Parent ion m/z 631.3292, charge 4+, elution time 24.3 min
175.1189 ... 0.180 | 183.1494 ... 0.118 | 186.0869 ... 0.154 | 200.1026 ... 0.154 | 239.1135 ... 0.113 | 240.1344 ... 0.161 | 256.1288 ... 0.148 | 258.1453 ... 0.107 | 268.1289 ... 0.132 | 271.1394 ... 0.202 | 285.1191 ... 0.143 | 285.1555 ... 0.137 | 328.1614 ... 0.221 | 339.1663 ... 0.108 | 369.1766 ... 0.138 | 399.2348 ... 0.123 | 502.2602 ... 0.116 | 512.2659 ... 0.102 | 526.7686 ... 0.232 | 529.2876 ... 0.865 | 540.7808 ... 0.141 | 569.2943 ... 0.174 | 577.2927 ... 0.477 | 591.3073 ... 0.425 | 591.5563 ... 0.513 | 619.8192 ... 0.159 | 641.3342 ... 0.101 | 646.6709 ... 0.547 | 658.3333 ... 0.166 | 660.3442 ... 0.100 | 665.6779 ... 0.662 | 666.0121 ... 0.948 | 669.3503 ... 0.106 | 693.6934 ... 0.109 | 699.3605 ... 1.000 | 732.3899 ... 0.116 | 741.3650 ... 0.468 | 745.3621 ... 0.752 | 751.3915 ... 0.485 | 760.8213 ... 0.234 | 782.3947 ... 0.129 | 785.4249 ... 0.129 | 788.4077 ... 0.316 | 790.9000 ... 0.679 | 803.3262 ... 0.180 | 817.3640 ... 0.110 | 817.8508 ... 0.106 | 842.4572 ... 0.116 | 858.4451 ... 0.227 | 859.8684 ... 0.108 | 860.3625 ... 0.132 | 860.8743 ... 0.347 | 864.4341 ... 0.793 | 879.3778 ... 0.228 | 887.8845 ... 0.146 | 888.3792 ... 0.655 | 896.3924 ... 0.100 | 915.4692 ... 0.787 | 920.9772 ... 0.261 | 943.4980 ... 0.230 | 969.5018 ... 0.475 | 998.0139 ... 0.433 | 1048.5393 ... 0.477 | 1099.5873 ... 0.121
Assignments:
175.12 → y1 +R
529.29 → y4 +PAW
658.33 → y5 +E
745.36 → y6 +S
858.45 → y7 +L
915.47 → y8 +G
526.77 → y9++ +H
577.29 → y10++ +T
741.37 → y13++ +GRD
790.90 → y14++ +V
864.43 → y15++ +F
920.98 → y16++ +L
969.50 → y17++ +P
646.67 → y17+++
998.01 → y18++ +G
665.68 → y18+++
1048.54 → y19++ +T
699.36 → y19+++
732.39 → y20+++ +V
751.39 → y21+++ +G
271.14 → b3 +AAQ
328.16 → b4 +G
512.27 → y4-NH3
186.09 → QG internal
200.10 → AQ internal
239.11 → TH internal
240.13 → GVT-H2O internal
256.13 → TGP internal
258.15 → GVT internal
285.16 → QGV internal
666.01 → y18+++ iso1
Rank 1: AAQGVTGPLFVGRDTHGLSEPAWR (confident)
Precursor mass error: +2.0 ppm; Matched intensity: 67%; Cleavages seen: 17 of 23; Protein match: Phosphoglucomutase (CCNA_00083, A0A0H3C2P3); Position in protein: 72-95; Precursor neutral mass: 2521.288 Da; Residues the ladder does not order: A1-Q3, G12-D14, P21-W23

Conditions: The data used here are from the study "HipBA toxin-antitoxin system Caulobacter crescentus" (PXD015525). The origin of the sample is Caulobacter vibrioides NA1000. The sample: strain: NA1000; material: cells; genotype: wild type; time: exponential phase; medium: PYE; extract: SCX fraction, IMAC phosphopeptide enrichment. The protease used was trypsin. MS instrument: Q Exactive | fragmentation: HCD.